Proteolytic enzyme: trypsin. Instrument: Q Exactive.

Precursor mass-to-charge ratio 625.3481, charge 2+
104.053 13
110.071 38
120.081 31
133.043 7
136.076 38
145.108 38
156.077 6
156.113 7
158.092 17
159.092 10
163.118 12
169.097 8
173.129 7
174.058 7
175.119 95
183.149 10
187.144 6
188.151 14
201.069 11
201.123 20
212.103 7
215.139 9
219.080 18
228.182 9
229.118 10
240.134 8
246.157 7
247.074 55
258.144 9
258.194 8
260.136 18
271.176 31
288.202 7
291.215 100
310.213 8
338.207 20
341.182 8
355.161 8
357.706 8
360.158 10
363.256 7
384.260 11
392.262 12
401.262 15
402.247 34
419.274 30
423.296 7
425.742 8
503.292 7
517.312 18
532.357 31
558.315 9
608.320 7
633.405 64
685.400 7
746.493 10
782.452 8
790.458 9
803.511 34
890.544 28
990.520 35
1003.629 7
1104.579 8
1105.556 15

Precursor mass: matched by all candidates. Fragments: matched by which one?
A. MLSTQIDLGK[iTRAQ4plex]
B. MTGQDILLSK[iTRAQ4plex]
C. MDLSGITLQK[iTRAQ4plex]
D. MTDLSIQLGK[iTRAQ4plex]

Answer: C
The number of matched b and y ions is 2 for A, 1 for B, 10 for C and 1 for D.

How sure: 99%
Peaks accounted for:
104.05	M immonium
145.11	whole tag
219.08	a2
240.13	int. LSG-18
247.07	b2
258.14	int. LSG
291.22	y1
360.16	b3
401.26	y2-18
402.25	y2-17
419.27	y2
532.36	y3
633.41	y4
746.49	y5
803.51	y6
890.54	y7
1003.63	y8